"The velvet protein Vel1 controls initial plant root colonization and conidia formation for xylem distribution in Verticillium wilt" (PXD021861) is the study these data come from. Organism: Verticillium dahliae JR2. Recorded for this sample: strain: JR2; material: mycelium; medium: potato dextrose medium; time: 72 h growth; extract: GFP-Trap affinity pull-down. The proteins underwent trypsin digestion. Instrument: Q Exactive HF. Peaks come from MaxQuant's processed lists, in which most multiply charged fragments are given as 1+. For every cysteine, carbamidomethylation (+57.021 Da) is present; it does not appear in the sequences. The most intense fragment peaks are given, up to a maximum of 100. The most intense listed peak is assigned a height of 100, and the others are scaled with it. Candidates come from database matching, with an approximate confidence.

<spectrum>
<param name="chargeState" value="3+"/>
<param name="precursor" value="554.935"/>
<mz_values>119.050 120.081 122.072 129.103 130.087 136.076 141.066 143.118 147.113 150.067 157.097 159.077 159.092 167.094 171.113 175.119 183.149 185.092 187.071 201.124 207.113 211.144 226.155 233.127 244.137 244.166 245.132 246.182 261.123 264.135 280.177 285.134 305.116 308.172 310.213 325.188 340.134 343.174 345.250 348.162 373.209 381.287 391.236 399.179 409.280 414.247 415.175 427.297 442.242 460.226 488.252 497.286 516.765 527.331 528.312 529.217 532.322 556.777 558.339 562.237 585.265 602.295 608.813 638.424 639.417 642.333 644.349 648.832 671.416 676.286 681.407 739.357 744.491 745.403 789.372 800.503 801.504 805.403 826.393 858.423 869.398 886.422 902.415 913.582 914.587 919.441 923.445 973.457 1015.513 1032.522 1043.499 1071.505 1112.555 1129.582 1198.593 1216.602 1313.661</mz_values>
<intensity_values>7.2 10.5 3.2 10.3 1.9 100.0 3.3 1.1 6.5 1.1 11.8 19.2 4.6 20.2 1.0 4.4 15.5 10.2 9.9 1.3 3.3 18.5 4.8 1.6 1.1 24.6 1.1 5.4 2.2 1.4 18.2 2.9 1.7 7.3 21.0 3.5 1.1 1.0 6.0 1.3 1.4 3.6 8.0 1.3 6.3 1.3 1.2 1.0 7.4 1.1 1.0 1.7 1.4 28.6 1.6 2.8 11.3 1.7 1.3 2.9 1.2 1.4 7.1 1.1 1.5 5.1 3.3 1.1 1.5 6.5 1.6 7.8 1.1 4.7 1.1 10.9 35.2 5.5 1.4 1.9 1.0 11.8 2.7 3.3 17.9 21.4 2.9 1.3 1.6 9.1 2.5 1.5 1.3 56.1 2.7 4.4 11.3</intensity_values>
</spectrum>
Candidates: {"DAYPSPLNYNHFPK": "firm, 99%"}
Modifications: none | Theoretical neutral mass: 1661.7838 Da | Explained intensity: 58% | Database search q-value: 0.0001 | From protein: Methionine aminopeptidase (BJF96_g1149, A0A2J8E7B5)
Fragment annotation:
immonium Y	136.076
y(9)	1129.582
y(2)	244.166
y(7)	919.441
a(2)	159.077
internal PL	211.144
internal PL-CO	183.149
internal PS-CO	157.097
y(11)	1313.661
immonium F	120.081
y(1)-H2O	129.103
internal PS	185.092
b(2)	187.071
y(8)	1032.522
y(3)	391.236
internal PLNYNH	739.357
y(10)++	608.813
y(1)	147.113
y(6)	805.403
y(5)	642.333
y(2)-H2O	226.155
y(10)	1216.602
internal PLN	325.188
internal HF	285.134
internal NYNH	529.217
y(7)-NH3	902.415
y(10)-H2O	1198.593
internal YP	261.123
y(1)-NH3	130.087
y(9)-NH3++	556.777
internal YP-CO	233.127
y(8)-NH3	1015.513
y(8)++	516.765
internal PLNYN	602.295
internal NHF	399.179
y(9)-NH3	1112.555
internal YNH	415.175
y(11)-NH3++	648.832
y(7)++	460.226
internal PLNY	488.252